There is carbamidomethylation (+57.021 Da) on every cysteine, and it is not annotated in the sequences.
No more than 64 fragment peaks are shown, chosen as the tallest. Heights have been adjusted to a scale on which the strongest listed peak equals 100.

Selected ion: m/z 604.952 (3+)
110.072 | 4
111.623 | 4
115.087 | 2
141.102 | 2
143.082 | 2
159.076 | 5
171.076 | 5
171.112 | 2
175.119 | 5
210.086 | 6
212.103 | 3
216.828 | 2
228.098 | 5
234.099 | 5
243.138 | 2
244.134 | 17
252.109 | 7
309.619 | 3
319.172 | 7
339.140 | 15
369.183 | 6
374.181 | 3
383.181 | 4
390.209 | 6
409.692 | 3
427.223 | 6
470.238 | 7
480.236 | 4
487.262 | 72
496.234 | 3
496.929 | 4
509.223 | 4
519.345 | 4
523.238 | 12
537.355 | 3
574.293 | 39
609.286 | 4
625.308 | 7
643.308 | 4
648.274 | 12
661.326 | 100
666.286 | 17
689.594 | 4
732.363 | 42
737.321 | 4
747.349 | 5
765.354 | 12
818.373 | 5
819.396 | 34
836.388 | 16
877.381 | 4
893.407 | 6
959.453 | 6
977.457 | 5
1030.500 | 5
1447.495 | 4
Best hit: GGHSPTEVAGTSASSPAGSR, probability 0.99
Matched intensity: 80%; Cleavages seen: 14 of 19; Source protein: Ventral anterior homeobox 2 (VAX2, Q9UIW0); Position in protein: 39-58; Organism: Homo sapiens; Order not fixed by the main ion series: G1-H3, P5-E7, G18-S19
Fragment matches:
Imm-H	110.072
int GT	159.076
int VA	171.112
y1	175.119
b3-18	234.099
y5^2	244.134
b3	252.109
y3	319.172
b4	339.140
b8^2	383.181
y4	390.209
b9-18^2	409.692
y5-17	470.238
y11-18^2	480.236
y5	487.262
y6	574.293
b7-18	648.274
y7	661.326
b7	666.286
y8	732.363
b8	765.354
b9-18	818.373
y9	819.396
b9	836.388
b10	893.407
y11-18	959.453
y11	977.457
y12-18	1030.500

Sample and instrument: Sample origin: Homo sapiens. Fragmentation mode: HCD.